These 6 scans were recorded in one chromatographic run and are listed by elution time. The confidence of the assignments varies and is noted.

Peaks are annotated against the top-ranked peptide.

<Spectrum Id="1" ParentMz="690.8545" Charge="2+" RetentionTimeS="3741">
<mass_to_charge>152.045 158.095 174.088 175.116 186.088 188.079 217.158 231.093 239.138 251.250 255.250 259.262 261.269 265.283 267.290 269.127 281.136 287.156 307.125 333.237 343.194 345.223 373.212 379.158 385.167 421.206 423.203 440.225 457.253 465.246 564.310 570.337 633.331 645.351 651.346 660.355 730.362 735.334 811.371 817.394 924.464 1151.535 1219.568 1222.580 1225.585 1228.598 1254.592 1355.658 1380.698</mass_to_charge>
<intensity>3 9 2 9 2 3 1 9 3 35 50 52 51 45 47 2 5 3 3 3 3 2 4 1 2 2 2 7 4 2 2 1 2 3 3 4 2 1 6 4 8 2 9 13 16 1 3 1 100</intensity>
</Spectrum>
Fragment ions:
175.12 → y1 +R
457.25 → y4 +PGQ
570.34 → y5 +L
730.36 → y6 +C[Carbamidomethyl]
817.39 → y7 +S
465.25 → b1 +[TMTpro]-C[Carbamidomethyl]
564.31 → b2 +V
651.35 → b3 +S
811.37 → b4 +C[Carbamidomethyl]
924.46 → b5 +L
158.10 → y1-NH3
440.23 → y4-NH3
633.33 → b3-H2O
1380.70 → p
Best match: [TMTpro]-C[Carbamidomethyl]VSC[Carbamidomethyl]LPGQR
P(correct): 90%
Next best: none close
Modified residues: a TMTpro tag on the N-terminus, carbamidomethylation on C1 and carbamidomethylation on C4
Mass error: -2.2 ppm
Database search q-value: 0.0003

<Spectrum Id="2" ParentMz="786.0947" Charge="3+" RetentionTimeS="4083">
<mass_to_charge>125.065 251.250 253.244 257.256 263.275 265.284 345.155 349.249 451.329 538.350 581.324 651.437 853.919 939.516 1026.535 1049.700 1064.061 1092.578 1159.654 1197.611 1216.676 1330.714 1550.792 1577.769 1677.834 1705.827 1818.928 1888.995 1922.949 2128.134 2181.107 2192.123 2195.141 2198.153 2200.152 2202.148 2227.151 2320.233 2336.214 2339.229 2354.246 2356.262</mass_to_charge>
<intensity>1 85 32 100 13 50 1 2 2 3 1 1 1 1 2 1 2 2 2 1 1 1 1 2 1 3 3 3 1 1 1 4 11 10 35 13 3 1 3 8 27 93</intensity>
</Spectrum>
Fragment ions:
538.35 → y2 +SK[TMTpro]
651.44 → y3 +L
939.52 → y5 +C[Carbamidomethyl]Q
1026.54 → y6 +S
1197.61 → y8 +GN
1889.00 → y12
1159.65 → b5
1216.68 → b6 +G
1330.71 → b7 +N
1577.77 → b9 +SC[Carbamidomethyl]
1705.83 → b10 +Q
1818.93 → b11 +L
1677.83 → a10
2356.26 → p
Best match: [TMTpro]-YSGK[TMTpro]DGNSC[Carbamidomethyl]QLSK[TMTpro]
P(correct): 90%
Next best: none close
Modified residues: a TMTpro tag on the N-terminus, a TMTpro tag on K4, carbamidomethylation on C9 and a TMTpro tag on K13
Mass error: -2.2 ppm
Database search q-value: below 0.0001

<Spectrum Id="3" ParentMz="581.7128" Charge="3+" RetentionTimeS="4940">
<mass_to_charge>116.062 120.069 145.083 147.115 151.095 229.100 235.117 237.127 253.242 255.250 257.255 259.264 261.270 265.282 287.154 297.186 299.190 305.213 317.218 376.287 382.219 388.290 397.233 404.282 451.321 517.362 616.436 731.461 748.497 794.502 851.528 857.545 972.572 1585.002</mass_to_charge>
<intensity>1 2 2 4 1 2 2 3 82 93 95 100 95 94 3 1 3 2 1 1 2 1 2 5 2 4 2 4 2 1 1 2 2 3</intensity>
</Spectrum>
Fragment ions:
451.32 → y1 +K[TMTpro]
404.28 → b1 +[TMTpro]-V
517.36 → b2 +L
616.44 → b3 +V
731.46 → b4 +D
376.29 → a1
305.21 → whole tag
Best match: [TMTpro]-VLVDK[TMTpro]EK[TMTpro]
P(correct): 90%
Next best: none close
Modified residues: a TMTpro tag on the N-terminus, a TMTpro tag on K5 and a TMTpro tag on K7
Mass error: +2.4 ppm
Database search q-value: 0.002

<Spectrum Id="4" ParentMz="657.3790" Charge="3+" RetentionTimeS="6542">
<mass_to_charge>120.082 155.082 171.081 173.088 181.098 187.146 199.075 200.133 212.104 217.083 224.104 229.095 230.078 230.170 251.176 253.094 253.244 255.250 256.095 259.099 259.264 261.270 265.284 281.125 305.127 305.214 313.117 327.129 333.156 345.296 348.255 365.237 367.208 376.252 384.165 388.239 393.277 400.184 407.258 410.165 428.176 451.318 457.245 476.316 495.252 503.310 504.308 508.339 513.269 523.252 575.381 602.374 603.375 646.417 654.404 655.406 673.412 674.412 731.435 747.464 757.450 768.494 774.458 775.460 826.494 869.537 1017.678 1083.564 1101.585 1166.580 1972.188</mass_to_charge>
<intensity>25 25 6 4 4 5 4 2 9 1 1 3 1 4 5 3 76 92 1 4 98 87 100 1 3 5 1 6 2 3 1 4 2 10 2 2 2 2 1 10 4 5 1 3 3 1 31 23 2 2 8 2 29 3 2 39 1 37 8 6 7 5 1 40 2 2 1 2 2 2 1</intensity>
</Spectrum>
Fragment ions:
451.32 → y1 +K[TMTpro]
508.34 → y2 +G
655.41 → y3 +F
768.49 → y4 +I
869.54 → y5 +T
376.25 → b1 +[TMTpro]-A
504.31 → b2 +Q
603.38 → b3 +V
674.41 → b4 +A
775.46 → b5 +T
1101.59 → b9
757.45 → b5-H2O
1083.56 → b9-H2O
348.26 → a1
476.32 → a2
575.38 → a3
646.42 → a4
747.46 → a5
212.10 → int PGG
230.08 → int GGD
327.13 → int PGGD
428.18 → int PGGDT
120.08 → immonium F
305.21 → whole tag
Best match: [TMTpro]-AQVATPGGDTIFGK[TMTpro]
P(correct): 99%
Next best: none close
Modified residues: a TMTpro tag on the N-terminus and a TMTpro tag on K14
Mass error: +1.1 ppm
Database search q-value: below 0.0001

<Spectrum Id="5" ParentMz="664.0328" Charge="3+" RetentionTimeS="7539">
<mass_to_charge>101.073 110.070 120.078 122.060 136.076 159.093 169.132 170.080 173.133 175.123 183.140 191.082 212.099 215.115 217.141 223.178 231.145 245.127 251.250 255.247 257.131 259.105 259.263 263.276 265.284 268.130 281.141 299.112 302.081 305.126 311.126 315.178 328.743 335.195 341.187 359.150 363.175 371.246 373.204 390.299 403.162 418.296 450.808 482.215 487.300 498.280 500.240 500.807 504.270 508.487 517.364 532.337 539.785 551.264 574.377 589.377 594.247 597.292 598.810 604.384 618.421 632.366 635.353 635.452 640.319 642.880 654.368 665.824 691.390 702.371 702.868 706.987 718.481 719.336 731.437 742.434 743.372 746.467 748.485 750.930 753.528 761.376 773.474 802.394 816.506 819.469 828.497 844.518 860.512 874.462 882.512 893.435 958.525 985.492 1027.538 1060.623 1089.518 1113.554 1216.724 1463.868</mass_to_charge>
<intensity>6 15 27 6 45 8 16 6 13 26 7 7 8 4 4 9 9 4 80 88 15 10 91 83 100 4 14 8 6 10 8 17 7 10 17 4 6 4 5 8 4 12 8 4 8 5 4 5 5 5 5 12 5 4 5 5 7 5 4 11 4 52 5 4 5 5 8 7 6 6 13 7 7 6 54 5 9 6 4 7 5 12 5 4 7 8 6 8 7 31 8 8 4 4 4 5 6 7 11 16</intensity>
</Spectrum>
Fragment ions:
504.27 → y4
761.38 → y6 +QE
874.46 → y7 +I
418.30 → b1 +[TMTpro]-I
532.34 → b2 +N
746.47 → b4 +TL
860.51 → b5 +N
245.13 → y2-NH3
743.37 → y6-H2O
985.49 → y8-NH3
1113.55 → y9-NH3
390.30 → a1
Best match: [TMTpro]-INTLNQQIQEELSR
P(correct): 90%
Next best: none close
Modified residues: a TMTpro tag on the N-terminus
Mass error: -2.5 ppm
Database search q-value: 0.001

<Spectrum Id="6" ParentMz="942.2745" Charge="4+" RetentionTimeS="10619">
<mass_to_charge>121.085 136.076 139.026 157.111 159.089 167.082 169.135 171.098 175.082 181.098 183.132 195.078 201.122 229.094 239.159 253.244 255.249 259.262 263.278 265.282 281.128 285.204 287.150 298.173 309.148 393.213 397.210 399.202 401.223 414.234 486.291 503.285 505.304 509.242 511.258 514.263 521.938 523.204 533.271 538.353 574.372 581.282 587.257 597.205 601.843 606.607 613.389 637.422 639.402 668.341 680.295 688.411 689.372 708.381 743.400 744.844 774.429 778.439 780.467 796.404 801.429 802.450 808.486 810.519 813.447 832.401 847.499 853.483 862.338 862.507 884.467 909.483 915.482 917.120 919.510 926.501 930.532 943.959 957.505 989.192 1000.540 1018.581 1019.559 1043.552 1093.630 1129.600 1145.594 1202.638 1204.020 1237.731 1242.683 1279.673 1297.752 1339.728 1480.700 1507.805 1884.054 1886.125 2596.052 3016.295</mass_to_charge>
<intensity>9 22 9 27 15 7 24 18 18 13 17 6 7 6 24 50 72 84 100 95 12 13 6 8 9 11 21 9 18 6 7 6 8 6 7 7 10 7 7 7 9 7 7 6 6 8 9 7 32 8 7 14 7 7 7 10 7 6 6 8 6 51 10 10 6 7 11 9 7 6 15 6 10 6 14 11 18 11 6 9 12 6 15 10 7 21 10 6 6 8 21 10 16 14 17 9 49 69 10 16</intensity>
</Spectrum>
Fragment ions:
538.35 → y2 +SK[TMTpro]
639.40 → y3 +T
930.53 → y5 +YQ
802.45 → b5
1129.60 → b8 +PVM
1242.68 → b9 +L
1339.73 → b10 +P
1000.54 → y6-NH3
136.08 → immonium Y
Best match: [TMTpro]-AQPSNPVMLPTMIGLLAEAGVQLLSYQTSK[TMTpro]
P(correct): 60%
Next best: none close

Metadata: Species of origin: Cricetulus griseus. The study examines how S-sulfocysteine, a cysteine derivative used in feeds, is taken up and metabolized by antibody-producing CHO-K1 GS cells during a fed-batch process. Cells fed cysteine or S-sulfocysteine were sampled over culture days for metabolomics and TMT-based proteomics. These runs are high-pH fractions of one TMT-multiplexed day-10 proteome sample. Sample conditions: run type: fraction series; strain: CHO-K1 GS; material: cells; extract: tryptic peptides, high pH reversed-phase fraction; fraction: fraction 3. Digest: trypsin. The data come from timsTOF Pro.